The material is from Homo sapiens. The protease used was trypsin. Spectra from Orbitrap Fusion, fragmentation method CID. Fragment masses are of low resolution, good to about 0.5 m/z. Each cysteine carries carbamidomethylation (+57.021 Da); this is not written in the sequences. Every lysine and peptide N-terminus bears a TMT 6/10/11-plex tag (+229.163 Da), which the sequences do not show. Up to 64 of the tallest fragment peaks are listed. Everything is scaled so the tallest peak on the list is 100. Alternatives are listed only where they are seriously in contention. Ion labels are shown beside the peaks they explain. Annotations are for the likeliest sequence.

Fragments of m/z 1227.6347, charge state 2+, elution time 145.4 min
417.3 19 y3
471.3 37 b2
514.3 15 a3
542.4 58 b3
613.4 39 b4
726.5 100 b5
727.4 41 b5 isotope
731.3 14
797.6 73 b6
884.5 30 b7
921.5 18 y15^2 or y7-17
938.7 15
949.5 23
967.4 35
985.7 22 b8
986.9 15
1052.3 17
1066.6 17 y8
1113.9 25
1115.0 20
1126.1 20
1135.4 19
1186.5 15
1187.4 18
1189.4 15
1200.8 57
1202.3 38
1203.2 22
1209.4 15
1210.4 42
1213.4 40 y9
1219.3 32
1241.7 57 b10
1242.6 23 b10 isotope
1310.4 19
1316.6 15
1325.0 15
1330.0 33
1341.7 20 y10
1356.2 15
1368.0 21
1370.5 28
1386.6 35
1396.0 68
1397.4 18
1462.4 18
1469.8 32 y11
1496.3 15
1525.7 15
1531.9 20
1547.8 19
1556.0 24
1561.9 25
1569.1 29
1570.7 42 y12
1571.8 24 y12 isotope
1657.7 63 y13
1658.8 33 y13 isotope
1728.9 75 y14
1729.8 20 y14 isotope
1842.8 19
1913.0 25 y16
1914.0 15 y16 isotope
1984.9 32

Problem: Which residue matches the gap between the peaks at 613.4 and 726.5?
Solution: For a gap of 113.1, the match is leucine or isoleucine (L/I), with residue mass 113.1.

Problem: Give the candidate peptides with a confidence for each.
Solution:
1. LQAALASTQQFQQMFDELR (very high, 99%)